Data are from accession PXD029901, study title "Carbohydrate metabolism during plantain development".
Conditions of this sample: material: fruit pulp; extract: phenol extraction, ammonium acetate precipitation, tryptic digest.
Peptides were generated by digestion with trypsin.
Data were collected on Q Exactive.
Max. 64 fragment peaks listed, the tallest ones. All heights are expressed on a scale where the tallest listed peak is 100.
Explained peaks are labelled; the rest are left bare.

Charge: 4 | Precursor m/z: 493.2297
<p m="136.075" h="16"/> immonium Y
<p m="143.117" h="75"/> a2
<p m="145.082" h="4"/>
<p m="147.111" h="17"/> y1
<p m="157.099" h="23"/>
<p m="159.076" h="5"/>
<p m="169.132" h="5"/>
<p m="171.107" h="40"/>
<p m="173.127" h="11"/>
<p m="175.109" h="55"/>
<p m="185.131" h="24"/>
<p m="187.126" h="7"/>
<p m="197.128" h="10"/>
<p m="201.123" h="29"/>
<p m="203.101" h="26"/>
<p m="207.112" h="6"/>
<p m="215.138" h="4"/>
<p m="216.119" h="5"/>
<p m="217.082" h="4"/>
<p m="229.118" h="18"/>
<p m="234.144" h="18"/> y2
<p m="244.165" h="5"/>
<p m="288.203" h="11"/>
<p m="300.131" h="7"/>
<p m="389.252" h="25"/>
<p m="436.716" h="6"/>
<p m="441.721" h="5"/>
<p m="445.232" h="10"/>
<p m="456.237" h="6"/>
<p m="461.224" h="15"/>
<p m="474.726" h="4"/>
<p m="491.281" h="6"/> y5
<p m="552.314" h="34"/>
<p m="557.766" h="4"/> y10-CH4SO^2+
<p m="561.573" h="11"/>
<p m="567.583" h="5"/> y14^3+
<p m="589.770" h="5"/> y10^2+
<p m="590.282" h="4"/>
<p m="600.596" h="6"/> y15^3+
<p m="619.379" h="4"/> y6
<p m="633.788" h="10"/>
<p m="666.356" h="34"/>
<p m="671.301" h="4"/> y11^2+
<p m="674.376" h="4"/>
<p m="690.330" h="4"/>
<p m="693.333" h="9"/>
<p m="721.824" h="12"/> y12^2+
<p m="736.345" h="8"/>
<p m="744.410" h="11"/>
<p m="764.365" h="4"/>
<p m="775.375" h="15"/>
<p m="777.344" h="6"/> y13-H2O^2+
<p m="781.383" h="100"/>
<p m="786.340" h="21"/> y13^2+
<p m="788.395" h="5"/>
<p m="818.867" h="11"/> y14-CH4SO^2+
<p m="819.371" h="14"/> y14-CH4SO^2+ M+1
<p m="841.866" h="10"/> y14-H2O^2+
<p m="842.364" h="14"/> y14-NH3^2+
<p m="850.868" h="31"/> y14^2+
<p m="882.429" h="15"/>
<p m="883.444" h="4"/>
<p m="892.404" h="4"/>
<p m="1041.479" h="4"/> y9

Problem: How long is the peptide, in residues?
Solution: The peptide has 17 residues.

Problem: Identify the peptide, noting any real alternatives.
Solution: VAVEETYHC[Carbamidomethyl]M[Oxidation]DKGSISK
Match confidence: 0.99